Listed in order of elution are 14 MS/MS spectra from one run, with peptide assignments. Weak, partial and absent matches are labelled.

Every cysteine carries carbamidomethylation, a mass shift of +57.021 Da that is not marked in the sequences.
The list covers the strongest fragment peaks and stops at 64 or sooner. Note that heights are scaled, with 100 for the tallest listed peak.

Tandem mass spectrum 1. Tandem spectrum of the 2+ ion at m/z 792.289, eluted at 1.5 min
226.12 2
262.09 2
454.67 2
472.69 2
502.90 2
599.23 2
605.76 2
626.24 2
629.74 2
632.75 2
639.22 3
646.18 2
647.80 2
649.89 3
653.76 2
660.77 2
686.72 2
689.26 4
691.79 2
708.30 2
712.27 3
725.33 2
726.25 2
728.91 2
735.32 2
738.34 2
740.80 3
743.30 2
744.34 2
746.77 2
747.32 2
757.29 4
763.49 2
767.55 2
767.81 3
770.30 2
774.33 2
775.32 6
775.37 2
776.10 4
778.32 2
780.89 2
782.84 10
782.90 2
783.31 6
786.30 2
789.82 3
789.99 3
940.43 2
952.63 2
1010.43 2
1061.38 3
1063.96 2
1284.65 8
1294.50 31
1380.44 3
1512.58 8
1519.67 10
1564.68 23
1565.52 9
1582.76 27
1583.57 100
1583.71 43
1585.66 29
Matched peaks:
262.09  a2
599.23  y10(2+)
639.22  b5
712.27  y12(2+)
726.25  b6
757.29  y6
1294.50  y11
1380.44  b11
1583.57  p
Top hit: CEPHDSTCYDDGK (likely, 80%)

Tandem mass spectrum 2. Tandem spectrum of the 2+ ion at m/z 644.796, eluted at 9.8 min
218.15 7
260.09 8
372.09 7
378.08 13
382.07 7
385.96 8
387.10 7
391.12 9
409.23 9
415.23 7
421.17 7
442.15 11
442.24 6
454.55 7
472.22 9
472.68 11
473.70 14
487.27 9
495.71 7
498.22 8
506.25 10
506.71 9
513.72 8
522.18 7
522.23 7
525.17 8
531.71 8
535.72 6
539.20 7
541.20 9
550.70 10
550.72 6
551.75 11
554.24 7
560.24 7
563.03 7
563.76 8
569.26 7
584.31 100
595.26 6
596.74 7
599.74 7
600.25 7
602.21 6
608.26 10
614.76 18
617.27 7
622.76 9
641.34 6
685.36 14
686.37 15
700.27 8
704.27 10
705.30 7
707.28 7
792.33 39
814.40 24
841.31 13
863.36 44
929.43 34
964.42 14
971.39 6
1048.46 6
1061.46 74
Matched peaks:
473.70  y9-H2O(2+)
522.23  y10-H2O(2+)
584.31  b6
595.26  y11(2+)
600.25  y5-H2O
705.30  y6
792.33  y7
863.36  y8
964.42  y9
1061.46  y10
Top hit: VQPTASSCPGER (very likely, 90%)
Molecular formula: C51H85N17O20S
Residues the ladder does not order: S7-R12

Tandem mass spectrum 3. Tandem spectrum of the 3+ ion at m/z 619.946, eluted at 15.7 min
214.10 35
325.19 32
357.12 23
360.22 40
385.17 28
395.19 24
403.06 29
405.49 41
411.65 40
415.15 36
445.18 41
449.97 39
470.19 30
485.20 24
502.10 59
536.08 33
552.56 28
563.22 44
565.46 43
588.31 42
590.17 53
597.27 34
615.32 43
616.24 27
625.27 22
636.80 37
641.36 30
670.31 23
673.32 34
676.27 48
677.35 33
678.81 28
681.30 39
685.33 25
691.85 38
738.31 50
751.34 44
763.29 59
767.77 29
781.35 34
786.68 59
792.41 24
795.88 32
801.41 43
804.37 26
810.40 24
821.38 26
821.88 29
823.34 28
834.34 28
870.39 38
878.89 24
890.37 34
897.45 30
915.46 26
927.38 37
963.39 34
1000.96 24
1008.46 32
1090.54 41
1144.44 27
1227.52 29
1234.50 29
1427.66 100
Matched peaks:
360.22  y3
677.35  y6-H2O
678.81  y13(2+)
821.38  y16(2+)
821.88  y16(2+)+i
878.89  y17(2+)
1234.50  b13
1427.66  y14
Top hit: TDDVACKGDSGGATYVNK (toss-up, 50%) or TDDVACKGESGGASYVNK (long shot, 5%)

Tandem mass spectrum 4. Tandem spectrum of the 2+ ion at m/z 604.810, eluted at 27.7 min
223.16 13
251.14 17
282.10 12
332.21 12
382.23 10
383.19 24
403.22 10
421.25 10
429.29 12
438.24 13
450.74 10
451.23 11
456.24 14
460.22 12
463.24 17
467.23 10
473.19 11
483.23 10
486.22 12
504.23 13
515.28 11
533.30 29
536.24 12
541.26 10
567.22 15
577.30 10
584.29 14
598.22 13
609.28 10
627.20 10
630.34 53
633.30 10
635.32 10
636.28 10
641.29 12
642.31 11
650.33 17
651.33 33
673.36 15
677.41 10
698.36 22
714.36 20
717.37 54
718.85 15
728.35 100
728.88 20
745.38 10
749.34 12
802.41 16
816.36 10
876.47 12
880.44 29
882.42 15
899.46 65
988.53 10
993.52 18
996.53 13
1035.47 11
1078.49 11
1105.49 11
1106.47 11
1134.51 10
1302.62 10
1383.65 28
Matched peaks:
515.28  y5-H2O
533.30  y5
630.34  y6
717.37  y7
880.44  y8
993.52  y9
Top hit: SQLYSPGETVK (very likely, 90%)
Molecular formula: C53H85N13O19
Residues the ladder does not order: S1-Q2, G7-K11

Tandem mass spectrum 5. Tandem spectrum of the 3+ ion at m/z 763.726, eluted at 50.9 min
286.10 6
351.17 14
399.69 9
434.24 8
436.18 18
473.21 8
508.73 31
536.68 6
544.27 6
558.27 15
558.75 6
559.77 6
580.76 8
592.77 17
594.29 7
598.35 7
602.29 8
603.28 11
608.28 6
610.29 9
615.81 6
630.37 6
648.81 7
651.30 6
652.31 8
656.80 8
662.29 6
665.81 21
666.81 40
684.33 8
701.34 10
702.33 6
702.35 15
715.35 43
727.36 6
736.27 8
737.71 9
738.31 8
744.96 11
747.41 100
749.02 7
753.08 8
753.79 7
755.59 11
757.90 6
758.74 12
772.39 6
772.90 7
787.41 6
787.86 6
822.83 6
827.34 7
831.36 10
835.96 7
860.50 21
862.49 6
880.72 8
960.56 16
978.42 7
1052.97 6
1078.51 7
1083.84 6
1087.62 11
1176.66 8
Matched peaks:
351.17  b6(2+)
399.69  b7(2+)
473.21  b8(2+)
508.73  b9(2+)
558.27  b10(2+)
592.77  b11-H2O(2+)
656.80  b12-H2O(2+)
665.81  b12(2+)
701.34  b6
715.35  b13(2+)
747.41  y6
860.50  y7
1087.62  y9
Top hit: KGTYHNPM[Oxidation]AVSQVLPALYQR (very likely, 90%)
Molecular formula: C102H161N29O29S
Residues the ladder does not order: K1-N6, P15-R20

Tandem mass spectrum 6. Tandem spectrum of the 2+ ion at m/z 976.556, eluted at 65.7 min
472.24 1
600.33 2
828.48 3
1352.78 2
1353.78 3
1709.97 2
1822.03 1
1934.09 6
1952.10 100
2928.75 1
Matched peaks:
472.24  b4
600.33  b5
828.48  y8
1352.78  y13
1709.97  y16
1952.10  p
Top hit: ELTQKPTINVPLLTAGEK (toss-up, 60%)

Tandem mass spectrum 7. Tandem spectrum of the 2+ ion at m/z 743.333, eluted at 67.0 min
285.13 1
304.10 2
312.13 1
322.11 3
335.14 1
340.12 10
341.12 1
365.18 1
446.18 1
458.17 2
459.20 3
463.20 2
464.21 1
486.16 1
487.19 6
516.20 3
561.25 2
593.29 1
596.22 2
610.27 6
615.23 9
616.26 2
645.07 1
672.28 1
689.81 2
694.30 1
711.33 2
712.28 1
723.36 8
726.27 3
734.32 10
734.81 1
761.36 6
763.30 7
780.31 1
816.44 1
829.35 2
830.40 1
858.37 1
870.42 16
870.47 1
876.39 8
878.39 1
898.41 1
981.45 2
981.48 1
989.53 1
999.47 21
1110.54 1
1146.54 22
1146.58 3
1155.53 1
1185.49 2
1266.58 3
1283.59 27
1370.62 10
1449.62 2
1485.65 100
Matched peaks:
285.13  HF internal
312.13  a3
322.11  b3-H2O
340.12  b3
446.18  y3-NH3
459.20  a4
463.20  y3
487.19  b4
561.25  HFEF internal
610.27  y4
723.36  y5
734.32  p-H2O(2+)
734.81  p-NH3(2+)
763.30  b6
858.37  b7-H2O
870.42  y6
876.39  b7
981.45  y7-H2O
999.47  y7
1146.54  y8
1283.59  y9
1370.62  y10
1485.65  p
Top hit: DSHFEFLFQCR (near certain, 99%)
Molecular formula: C67H92N18O19S
Residues the ladder does not order: Q9-R11

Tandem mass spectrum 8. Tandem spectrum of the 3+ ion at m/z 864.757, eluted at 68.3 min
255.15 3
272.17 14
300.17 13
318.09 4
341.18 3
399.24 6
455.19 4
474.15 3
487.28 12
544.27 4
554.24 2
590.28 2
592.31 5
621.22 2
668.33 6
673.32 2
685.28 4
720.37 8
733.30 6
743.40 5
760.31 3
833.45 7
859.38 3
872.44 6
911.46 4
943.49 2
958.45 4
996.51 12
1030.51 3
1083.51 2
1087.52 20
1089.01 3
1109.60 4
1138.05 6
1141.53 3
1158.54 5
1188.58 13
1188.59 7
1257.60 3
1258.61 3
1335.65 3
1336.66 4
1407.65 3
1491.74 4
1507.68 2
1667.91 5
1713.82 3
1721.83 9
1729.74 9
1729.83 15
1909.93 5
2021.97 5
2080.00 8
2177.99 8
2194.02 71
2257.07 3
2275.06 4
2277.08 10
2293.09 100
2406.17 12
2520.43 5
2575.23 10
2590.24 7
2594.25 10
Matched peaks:
272.17  a2
300.17  b2
341.18  PDK internal
399.24  b3
487.28  y4
544.27  y10(2+)
668.33  y12(2+)
743.40  y6
872.44  y7
943.49  y8
1030.51  y9
1083.51  b10-NH3
1087.52  y10
1138.05  y22-NH3(2+)
1188.59  y11
1335.65  y12
1336.66  y12+i
1491.74  y14
1721.83  y16
2021.97  y19
2275.06  y22-NH3
Top hit: WLVNGNSVTEGVFTGSAEQQPDKK at M+1 (very likely, 90%)
Molecular formula: C113H175N31O39
Residues the ladder does not order: W1-L2, N4-G5, N6-V8, T9-E10, G11-V12, P21-K24
Likely also present: DDSSSQLYLQMNSLK/2 at m/z 864.91, with b3 318.09, y5 592.31, y6 720.37, b7 733.30, y7 833.45, y8 996.51, y9 1109.60

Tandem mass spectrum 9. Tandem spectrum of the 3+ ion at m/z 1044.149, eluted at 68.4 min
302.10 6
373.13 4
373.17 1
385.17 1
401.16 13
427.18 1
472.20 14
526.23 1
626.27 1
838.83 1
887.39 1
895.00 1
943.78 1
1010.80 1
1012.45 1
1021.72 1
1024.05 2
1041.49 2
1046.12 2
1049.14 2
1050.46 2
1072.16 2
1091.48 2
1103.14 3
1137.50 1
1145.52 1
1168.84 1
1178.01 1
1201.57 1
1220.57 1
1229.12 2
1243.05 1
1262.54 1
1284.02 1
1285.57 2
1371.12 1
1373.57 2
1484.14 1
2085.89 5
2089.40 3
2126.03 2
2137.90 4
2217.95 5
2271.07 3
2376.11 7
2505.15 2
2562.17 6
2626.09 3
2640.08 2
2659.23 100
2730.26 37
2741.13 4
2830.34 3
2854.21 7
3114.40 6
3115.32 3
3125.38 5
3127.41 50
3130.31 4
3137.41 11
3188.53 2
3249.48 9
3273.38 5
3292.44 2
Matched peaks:
302.10  b3
401.16  b4
472.20  b5
626.27  b7
943.78  y25(3+)
1178.01  b21-NH3(2+)
2271.07  y19-H2O
2376.11  y20
2505.15  y21
2562.17  y22
2659.23  y23
2730.26  y24
Top hit: DDAVAPGESYTYTWQVKPEYAPTEADAR (very likely, 90%)
Molecular formula: C139H200N34O49
Residues the ladder does not order: D1-A3, S9-R28

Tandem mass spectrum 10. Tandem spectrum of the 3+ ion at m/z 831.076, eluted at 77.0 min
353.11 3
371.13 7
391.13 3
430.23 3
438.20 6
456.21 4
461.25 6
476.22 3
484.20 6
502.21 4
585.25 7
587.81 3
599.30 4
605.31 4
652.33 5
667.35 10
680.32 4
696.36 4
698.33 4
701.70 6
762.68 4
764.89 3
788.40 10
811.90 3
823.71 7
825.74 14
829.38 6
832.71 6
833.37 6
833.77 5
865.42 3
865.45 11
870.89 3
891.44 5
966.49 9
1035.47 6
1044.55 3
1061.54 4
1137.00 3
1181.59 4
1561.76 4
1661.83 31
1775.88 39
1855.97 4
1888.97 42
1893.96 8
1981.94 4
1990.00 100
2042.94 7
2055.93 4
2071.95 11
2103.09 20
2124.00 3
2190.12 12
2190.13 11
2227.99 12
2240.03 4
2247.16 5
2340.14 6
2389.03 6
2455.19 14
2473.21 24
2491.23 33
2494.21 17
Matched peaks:
461.25  y3
484.20  b5-H2O
502.21  b5
585.25  b6-H2O
587.81  y9(2+)
652.33  y10(2+)
698.33  b7-H2O
1061.54  y8
1181.59  y21(2+)
1661.83  y14
1775.88  y15
1888.97  y16
1990.00  y17
2103.09  y18
2190.13  y19
2491.23  p
Top hit: EGDSLTLNSGLTEIKDDEIQWK (near certain, 99%)
Molecular formula: C107H171N27O41
Residues the ladder does not order: G2-D3, S9-T12, K15-I19, Q20-K22

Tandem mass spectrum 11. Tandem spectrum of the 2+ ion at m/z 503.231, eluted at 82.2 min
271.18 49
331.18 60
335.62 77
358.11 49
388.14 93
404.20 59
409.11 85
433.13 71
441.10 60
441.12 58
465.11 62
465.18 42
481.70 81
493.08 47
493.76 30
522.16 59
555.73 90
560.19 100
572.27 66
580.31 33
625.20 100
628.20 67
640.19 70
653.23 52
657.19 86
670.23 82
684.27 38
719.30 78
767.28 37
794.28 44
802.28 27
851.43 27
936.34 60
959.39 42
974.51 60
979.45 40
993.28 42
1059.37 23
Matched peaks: none made
Top hit: no confident match

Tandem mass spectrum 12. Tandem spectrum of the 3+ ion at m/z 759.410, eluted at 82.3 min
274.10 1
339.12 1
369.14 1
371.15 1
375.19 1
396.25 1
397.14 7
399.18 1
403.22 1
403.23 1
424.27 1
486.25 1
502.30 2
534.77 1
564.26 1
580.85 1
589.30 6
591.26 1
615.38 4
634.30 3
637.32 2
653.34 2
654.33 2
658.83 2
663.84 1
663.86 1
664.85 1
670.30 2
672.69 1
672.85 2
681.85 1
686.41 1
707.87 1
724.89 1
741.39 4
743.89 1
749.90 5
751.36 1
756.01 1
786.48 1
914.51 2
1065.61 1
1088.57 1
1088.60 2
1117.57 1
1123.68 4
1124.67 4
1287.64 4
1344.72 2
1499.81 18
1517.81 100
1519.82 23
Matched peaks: none made
Top hit: unassigned

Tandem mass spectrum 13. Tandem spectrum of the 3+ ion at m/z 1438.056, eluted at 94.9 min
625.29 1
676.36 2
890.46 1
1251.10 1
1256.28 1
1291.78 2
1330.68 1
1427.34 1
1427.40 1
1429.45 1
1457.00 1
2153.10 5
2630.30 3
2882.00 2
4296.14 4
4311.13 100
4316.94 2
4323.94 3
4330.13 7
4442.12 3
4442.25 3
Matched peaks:
625.29  b5
676.36  y7
890.46  b8-NH3
2153.10  y21
2630.30  y25
Top hit: TTQFFKPGMPFDVSVYVTNPDQTPAVNVEVEVVGSQGTVK (toss-up, 60%)

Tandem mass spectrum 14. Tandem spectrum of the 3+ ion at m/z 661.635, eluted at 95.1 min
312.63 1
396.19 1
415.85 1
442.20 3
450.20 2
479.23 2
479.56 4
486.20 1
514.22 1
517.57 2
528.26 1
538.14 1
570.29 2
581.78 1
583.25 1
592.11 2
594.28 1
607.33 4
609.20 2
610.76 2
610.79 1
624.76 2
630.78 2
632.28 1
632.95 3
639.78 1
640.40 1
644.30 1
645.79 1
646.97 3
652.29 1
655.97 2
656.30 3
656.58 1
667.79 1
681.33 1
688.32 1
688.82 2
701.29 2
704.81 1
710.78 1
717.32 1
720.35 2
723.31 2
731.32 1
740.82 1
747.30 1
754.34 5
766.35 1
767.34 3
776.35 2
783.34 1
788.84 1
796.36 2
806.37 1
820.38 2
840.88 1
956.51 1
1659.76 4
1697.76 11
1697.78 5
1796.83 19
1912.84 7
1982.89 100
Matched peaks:
630.78  y11(2+)
723.31  b7
767.34  y14(2+)
806.37  y7
840.88  y15(2+)
Top hit: NMGFSSVFYGSLAGNEM[Oxidation]R (long shot, 35%)

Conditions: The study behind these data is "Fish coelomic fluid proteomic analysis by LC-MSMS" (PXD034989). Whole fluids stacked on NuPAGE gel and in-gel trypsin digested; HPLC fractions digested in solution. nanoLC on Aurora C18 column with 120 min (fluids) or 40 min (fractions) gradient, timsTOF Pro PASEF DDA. Peptides were generated by digestion with trypsin. Mass spectrometer used: timsTOF Pro.